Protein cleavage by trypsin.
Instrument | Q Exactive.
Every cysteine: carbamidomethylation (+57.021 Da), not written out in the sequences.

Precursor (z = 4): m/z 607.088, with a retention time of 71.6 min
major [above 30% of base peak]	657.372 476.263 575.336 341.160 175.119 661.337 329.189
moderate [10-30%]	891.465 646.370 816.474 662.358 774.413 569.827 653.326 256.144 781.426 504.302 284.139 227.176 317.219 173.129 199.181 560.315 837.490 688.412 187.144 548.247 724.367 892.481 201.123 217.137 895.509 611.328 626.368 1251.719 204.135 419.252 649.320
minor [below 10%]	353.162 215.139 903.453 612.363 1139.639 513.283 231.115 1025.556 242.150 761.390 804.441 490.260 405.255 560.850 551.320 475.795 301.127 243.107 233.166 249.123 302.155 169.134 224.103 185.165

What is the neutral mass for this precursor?
2424.323 Da, calculated as (m/z − 1.00728) × 4.

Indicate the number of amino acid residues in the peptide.
The peptide is 21 residues long.

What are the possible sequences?
KRNPDIILMGLPWSFPGWLGK
Probability: 0.99
Next best: nothing close

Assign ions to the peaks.
y2 204.14
y3 317.22
y5 560.32
y6 657.37
y6^2 329.19
y7 804.44
y8 891.47
b5 611.33
b7 837.49
b7^2 419.25
b8^2 475.80
b10^2 569.83
b11 1251.72
b11^2 626.37
int LMG 302.16
int PGW 341.16

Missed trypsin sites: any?
2, namely after K1 and R2.